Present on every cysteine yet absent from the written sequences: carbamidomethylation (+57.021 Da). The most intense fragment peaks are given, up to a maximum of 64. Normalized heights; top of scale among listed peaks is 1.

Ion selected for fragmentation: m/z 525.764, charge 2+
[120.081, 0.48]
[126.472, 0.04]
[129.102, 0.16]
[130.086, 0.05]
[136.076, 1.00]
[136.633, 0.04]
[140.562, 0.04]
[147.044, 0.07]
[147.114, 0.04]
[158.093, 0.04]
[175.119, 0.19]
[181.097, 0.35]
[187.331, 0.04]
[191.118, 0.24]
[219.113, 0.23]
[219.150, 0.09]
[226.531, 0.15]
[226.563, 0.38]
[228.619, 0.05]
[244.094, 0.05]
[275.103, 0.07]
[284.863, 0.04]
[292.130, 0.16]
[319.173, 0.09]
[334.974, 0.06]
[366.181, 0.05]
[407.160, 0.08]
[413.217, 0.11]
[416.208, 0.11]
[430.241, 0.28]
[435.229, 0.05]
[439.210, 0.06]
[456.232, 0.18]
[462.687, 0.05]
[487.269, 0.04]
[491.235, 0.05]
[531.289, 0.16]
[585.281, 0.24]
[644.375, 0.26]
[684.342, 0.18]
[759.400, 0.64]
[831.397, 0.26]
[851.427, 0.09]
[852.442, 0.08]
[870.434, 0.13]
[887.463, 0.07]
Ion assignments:
mz,ion
175.119,y1 +R
430.241,y4 +PSA
531.289,y5 +T
644.375,y6 +L
759.400,y7 +D
887.463,y8 +Q
292.130,b2 +YQ
407.160,b3 +D
158.093,y1-NH3
413.217,y4-NH3
870.434,y8-NH3
435.229,y8-H2O++
275.103,b2-NH3
244.094,int(QD)
136.076,imm. Y
Match: YQDLTPSAR (prob. 99%)
Modifications: none
Theoretical neutral mass: 1049.5142 Da
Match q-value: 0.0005
From protein: Uncharacterized protein (FOMPIDRAFT_130886, S8DUT2)
Location: 629-637
Residues the ladder does not order: P6-A8

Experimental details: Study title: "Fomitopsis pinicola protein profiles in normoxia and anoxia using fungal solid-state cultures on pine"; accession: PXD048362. The biological material was derived from Fomitopsis pinicola. Protein cleavage by trypsin. Data acquired on Orbitrap Exploris 480.